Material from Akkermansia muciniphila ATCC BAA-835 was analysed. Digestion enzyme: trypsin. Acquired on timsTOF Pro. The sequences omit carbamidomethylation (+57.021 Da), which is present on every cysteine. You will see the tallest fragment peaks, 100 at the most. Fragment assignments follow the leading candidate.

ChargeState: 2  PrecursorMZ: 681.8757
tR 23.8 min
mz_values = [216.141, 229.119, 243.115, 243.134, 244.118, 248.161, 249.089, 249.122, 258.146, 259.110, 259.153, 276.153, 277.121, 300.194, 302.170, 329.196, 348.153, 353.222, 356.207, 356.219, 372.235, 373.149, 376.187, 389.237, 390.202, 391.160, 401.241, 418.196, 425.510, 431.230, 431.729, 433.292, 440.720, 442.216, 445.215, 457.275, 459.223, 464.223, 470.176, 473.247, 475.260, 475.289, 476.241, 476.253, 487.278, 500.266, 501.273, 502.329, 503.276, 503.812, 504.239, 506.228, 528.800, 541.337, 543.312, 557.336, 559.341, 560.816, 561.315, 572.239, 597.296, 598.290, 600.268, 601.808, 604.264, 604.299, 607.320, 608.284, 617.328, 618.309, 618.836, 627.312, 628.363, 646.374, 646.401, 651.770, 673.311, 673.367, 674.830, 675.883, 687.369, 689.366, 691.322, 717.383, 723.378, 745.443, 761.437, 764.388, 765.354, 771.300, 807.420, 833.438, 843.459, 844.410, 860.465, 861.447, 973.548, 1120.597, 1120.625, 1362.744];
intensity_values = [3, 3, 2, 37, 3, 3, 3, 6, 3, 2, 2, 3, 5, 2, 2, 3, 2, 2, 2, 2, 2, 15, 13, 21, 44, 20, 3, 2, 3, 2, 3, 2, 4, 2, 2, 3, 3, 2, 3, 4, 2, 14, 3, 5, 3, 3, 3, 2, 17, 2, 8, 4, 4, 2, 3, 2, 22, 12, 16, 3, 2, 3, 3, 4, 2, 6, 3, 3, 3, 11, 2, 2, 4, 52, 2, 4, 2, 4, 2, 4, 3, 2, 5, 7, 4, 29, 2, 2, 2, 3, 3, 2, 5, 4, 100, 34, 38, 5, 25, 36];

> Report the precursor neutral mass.
From (m/z − 1.00728) × 2 we get 1361.737 Da.

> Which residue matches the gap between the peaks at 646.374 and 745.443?
A gap of 99.069 fits valine (V), residue mass 99.068.

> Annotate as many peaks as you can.
- int ID, 229.119
- b2, 243.134
- y2-H2O, 258.146
- y2, 276.153
- int ILE, 356.219
- int FID, 376.187
- y3, 389.237
- b3, 390.202
- y9 2+, 487.278
- y4, 502.329
- y5-H2O, 541.337
- y5, 559.341
- y10 2+, 560.816
- y10 2+ isotope, 561.315
- b5, 618.309
- y6-H2O, 628.363
- y6, 646.374
- precursor-NH3 2+, 673.367
- b6, 717.383
- y7, 745.443
- a8, 833.438
- y8-NH3, 843.459
- y8, 860.465
- b8, 861.447
- y9, 973.548
- y10, 1120.625
- precursor, 1362.744

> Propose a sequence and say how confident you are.
LEFIDVSGILEK
Certainty: almost certain

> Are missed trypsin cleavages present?
No missed sites.

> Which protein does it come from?
Glycosyl transferase family 8 (Amuc_0753, B2UQ54), residues 69 to 80.

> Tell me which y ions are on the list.
y2, y3, y4, y5, y6, y7, y8, y9 and y10.